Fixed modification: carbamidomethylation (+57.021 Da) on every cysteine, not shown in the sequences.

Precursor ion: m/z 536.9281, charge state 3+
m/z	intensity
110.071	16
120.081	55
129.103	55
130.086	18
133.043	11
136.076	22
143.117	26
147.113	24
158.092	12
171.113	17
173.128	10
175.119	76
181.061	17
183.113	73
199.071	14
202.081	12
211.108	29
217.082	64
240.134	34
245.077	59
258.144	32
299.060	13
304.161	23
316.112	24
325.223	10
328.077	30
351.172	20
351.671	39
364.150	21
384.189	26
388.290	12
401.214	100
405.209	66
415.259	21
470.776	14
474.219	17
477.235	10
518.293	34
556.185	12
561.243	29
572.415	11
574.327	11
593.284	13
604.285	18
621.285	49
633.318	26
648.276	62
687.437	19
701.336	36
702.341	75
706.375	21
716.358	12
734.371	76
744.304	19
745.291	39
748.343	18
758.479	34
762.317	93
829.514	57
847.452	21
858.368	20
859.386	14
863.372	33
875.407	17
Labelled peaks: 175.119 [y1] | 304.161 [y2] | 401.214 [y3] | 561.243 [y4] | 648.276 [y5] | 762.317 [y6] | 875.407 [y7] | 258.144 [b2] | 474.219 [b4] | 621.285 [b5] | 734.371 [b6] | 847.452 [b7] | 158.092 [y1-NH3] | 384.189 [y3-NH3] | 744.304 [y6-H2O] | 745.291 [y6-NH3] | 240.134 [b2-H2O] | 716.358 [b6-H2O] | 706.375 [a6] | 199.071 [internal ES-H2O] | 202.081 [internal NS] | 217.082 [internal ES] | 364.150 [internal SEF] | 477.235 [internal SEFL] | 120.081 [immonium F] | 133.043 [immonium C(cam)]
Top hit: KESEFLLNSCPER
Estimated probability: 0.99
PTMs: only the fixed ones | Calculated monoisotopic mass: 1607.7614 Da | Error: +0.7 ppm | Explained intensity: 47% | Bonds covered: 10 of 12 | From protein: IgG receptor FcRn large subunit p51 (Fcgrt, Q61559) | Organism: Mus musculus | Order not shown by the fragments: K1-E2, S3-E4

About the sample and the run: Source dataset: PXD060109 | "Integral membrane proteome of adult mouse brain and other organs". The material is from Mus musculus. Sample conditions: genotype: wild type; material: heart; extract: integral membrane fraction (carbonate-extracted); time: adult. Cleaved with trypsin.